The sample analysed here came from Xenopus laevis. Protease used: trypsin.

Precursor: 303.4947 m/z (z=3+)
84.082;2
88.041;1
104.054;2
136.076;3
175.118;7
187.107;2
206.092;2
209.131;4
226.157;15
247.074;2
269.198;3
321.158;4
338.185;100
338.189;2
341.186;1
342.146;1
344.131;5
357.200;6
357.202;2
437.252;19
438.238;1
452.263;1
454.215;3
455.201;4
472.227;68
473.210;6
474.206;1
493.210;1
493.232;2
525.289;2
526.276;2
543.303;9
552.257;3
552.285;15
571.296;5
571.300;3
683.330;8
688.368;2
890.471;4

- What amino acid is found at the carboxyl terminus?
  Residue: arginine (R).

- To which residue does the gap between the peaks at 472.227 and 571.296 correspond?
  The gap is 99.069, which matches valine (V), residue mass 99.068.

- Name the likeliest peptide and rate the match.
  KPMDVYR
Confidence: confident, 99%

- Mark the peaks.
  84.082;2 imm K-NH3
88.041;1 imm D
104.054;2 imm M
136.076;3 imm Y
175.118;7 y(1)+
187.107;2 ?
206.092;2 ?
209.131;4 b(2)-NH3+
226.157;15 b(2)+
247.074;2 int(MD)
269.198;3 ?
321.158;4 y(2)-NH3+
338.185;100 y(2)+
338.189;2 ?
341.186;1 ?
342.146;1 ?
344.131;5 int(PMD)
357.200;6 b(3)+
357.202;2 ?
437.252;19 y(3)+
438.238;1 ?
452.263;1 ?
454.215;3 b(4)-H2O+
455.201;4 b(4)-NH3+
472.227;68 b(4)+
473.210;6 ?
474.206;1 ?
493.210;1 ?
493.232;2 ?
525.289;2 ?
526.276;2 ?
543.303;9 a(5)+
552.257;3 ?
552.285;15 y(4)+
571.296;5 b(5)+
571.300;3 ?
683.330;8 y(5)+
688.368;2 ?
890.471;4 ?